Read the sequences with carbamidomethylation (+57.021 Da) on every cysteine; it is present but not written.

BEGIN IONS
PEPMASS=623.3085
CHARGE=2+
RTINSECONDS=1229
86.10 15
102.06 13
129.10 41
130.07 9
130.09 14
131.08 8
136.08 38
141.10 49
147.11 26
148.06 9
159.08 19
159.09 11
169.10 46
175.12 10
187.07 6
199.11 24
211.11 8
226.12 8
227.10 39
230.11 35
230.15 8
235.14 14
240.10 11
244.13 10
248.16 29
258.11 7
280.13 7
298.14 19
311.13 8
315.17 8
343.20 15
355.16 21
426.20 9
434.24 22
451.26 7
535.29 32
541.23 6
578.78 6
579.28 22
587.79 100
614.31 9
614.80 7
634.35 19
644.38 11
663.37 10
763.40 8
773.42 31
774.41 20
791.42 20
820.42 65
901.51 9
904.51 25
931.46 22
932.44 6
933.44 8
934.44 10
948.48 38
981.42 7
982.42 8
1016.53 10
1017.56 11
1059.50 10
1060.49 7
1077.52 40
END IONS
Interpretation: APEQGEVTWTK
Posterior probability: 0.99
Chemical formula: C55H84N14O19
Calculated monoisotopic mass: 1244.6037 Da
Matched intensity: 66%
Cleavages seen: 10 of 10
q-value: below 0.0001
Protein's organism: Nezara viridula
Precursor neutral mass: 1244.602 Da
Identified fragments: {"587.79": "y10^2+", "820.42": "y7", "141.10": "a2", "169.10": "b2", "129.10": "y1-H2O", "1077.52": "y9", "227.10": "int(PE)", "948.48": "y8", "535.29": "y4", "248.16": "y2", "147.11": "y1", "199.11": "int(PE-CO)", "579.28": "y10-NH3^2+", "931.46": "y8-NH3", "434.24": "y3", "355.16": "int(PEQ)", "298.14": "b3", "634.35": "y5", "130.09": "y1-NH3", "102.06": "imm E", "240.10": "int(EQ-H2O)", "159.09": "imm W", "1059.50": "y9-H2O", "426.20": "b4", "614.31": "parent-H2O^2+", "763.40": "y6", "230.15": "y2-H2O", "280.13": "b3-H2O", "1060.49": "y9-NH3", "258.11": "int(EQ)", "614.80": "parent-NH3^2+", "578.78": "y10-H2O^2+", "187.07": "int(GE)", "541.23": "int(PEQGE)"}
Apparently also in the isolation window: SAALIQQSTTVK, charge 2, m/z 623.85; its peaks: b2 159.08, b3 230.11, b4 343.20, y6 663.37, y8 904.51

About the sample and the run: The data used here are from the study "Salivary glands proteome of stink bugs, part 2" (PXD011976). The origin of the sample is Nezara viridula. The sample: material: salivary glands; sex and stage: mature female; extract: soluble protein extract, trypsin digest. Cleaved with trypsin. The instrument in this experiment was Q Exactive Plus.